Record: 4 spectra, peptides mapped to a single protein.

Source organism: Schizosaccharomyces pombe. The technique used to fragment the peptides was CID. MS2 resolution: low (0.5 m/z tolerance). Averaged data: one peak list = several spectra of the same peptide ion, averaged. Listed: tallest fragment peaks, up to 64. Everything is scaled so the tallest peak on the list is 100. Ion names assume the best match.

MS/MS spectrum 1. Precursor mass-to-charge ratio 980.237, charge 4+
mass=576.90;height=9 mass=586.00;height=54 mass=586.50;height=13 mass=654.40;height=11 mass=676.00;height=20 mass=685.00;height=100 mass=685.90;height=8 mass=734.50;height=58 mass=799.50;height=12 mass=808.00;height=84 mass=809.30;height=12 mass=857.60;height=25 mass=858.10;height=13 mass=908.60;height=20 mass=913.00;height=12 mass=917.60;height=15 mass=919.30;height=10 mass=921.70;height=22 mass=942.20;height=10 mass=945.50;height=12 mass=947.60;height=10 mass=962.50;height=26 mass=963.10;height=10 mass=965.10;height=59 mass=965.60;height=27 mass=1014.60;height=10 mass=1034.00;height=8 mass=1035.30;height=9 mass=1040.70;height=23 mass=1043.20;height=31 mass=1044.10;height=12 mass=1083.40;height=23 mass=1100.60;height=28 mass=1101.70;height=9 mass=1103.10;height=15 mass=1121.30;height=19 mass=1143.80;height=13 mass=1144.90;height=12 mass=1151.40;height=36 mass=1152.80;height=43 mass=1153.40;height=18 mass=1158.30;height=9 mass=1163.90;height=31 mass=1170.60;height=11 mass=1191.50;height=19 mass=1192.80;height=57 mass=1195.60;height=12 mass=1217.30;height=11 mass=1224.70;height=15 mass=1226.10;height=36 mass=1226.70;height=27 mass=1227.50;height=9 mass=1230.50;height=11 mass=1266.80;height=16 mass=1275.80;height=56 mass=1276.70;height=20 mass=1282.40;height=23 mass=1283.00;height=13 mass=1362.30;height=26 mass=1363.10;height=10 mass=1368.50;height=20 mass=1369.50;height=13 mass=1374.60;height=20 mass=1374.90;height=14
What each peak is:
1170.60 y10
586.00 y10^2
1368.50 y12
685.00 y12^2
808.00 y14^2
857.60 y15^2
921.70 y16^2
965.10 y17^2
1014.60 y18^2
1043.20 y19^2
1100.60 y20^2
1151.40 y21^2
1224.70 y22^2
1282.40 y23^2
1362.30 y24^2
1163.90 y32^3
1192.80 y33^3
799.50 b8
1195.60 b12
917.60 b17^2
1103.10 b21^2
1152.80 b22^2
1226.10 b23^2
1275.80 b24^2
1374.60 b26^2
1266.80 b24-18^2
734.50 y13^2 or y20^3
1369.50 y12 iso1
Best hit: DNLSGALKPSLVC(+57.02)DFTDGVSQVFVPTPPSIEEAYHK
Conf.: confident, 99%
Alternatives: nothing close

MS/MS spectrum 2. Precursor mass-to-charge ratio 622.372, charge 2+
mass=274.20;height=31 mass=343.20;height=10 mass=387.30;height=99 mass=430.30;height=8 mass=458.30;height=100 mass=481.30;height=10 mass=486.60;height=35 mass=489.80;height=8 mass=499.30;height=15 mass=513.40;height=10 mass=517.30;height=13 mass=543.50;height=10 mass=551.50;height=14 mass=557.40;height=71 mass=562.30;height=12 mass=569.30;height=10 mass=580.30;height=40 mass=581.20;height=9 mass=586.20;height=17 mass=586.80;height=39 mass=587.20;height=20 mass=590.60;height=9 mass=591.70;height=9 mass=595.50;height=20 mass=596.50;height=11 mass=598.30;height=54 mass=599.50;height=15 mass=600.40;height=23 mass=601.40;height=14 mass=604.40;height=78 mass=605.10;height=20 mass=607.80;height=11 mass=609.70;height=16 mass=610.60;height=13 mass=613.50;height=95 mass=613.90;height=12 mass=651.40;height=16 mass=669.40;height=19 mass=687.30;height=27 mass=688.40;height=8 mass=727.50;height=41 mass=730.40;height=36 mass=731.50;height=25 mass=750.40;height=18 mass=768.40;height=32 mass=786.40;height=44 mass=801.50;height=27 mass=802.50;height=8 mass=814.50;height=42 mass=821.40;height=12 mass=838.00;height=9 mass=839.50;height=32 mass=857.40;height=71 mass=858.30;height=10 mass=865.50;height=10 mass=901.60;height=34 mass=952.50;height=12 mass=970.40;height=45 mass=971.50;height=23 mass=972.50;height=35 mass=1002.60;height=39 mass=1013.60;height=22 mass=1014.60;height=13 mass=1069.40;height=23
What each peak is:
274.20 y2
387.30 y3
458.30 y4
557.40 y5
727.50 y7
814.50 y8
901.60 y9
1002.60 y10
551.50 y11^2
586.80 y12^2
343.20 b4
430.30 b5
517.30 b6
687.30 b8
786.40 b9
857.40 b10
970.40 b11
499.30 b6-18
598.30 b7-18
669.40 b8-18
768.40 b9-18
839.50 b10-18
952.50 b11-18
613.50 precursor-18^2
688.40 b8 iso1
858.30 b10 iso1
971.50 b11 iso1
Best hit: AAVTSSVAVAIVR
Conf.: confident, 99%
Alternatives: nothing close

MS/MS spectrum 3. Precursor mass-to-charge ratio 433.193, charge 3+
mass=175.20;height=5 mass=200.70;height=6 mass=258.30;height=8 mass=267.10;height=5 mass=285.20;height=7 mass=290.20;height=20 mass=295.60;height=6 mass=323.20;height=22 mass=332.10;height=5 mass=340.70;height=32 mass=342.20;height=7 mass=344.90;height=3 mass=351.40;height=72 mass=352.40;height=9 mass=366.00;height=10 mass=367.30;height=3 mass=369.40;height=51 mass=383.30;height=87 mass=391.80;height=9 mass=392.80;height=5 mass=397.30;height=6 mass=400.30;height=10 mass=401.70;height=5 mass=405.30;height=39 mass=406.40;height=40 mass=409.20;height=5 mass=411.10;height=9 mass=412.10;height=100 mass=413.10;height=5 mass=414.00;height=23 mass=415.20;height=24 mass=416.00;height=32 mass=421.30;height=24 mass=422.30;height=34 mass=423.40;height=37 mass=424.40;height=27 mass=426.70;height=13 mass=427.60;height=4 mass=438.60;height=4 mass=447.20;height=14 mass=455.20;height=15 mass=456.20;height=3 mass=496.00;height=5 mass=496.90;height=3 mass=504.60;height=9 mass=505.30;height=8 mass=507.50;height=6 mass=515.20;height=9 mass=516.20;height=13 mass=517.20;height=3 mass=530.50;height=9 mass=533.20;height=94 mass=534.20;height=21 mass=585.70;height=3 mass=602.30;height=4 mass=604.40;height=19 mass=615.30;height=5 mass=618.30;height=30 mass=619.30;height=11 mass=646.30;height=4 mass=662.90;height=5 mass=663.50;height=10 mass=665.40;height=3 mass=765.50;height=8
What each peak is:
175.20 y1
290.20 y2
405.30 y3
533.20 y4
340.70 y5^2
422.30 y6^2
285.20 b2
342.20 b3
455.20 b4
618.30 b5
383.30 b6^2
447.20 b7^2
504.60 b8^2
515.20 y4-18
516.20 y4-17
456.20 b4 iso1
517.20 y4-17 iso1
534.20 y4 iso1
619.30 b5 iso1
Best hit: FHGIYM(+15.99)QDDR
Conf.: confident, 99%
Alternatives: nothing close

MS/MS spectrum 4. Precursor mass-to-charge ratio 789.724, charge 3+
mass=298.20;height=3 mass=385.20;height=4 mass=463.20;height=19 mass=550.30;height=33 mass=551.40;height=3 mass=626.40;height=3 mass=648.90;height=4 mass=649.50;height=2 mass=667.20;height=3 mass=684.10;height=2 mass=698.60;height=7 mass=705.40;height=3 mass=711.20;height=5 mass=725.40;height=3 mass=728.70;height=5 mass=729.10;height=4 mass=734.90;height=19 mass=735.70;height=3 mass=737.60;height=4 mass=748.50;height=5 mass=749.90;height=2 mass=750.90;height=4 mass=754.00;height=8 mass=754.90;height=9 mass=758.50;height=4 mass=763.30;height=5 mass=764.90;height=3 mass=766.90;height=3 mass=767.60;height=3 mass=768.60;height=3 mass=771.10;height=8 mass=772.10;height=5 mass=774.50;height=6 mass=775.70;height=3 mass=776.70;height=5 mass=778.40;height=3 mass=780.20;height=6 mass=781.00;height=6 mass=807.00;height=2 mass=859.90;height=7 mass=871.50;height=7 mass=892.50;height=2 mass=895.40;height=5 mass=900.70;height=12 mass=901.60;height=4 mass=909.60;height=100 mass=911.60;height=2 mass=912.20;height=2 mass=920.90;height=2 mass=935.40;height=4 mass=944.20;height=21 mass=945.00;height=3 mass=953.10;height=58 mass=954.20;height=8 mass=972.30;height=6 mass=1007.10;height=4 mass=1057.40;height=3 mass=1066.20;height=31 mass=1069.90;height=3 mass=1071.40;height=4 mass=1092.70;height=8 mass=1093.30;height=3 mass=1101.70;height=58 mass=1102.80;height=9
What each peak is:
463.20 y4
550.30 y5
972.30 y9
1071.40 y10
749.90 y16^2
807.00 y17^2
871.50 y18^2
920.90 y19^2
1007.10 y21^2
626.40 b7
766.90 b17^2
909.60 b20^2
953.10 b21^2
1066.20 b23^2
1101.70 b24^2
900.70 b20-18^2
944.20 b21-18^2
1092.70 b24-18^2
551.40 y5 iso1
Best hit: AGIITAVENGGANGAVHEGVSPEAF
Conf.: confident, 99%
Alternatives: nothing close

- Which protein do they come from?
  Sulfite reductase [NADPH] subunit beta (sir1, Q1K9C2).

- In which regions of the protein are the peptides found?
  AAVTSSVAVAIVR (281-293), DNLSGALKPSLVCDFTDGVSQVFVPTPPSIEEAYHK (369-404), FHGIYMQDDR (932-941), AGIITAVENGGANGAVHEGVSPEAF (1449-1473).

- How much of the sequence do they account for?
  The protein has 1473 residues and they cover 84 of them (6%).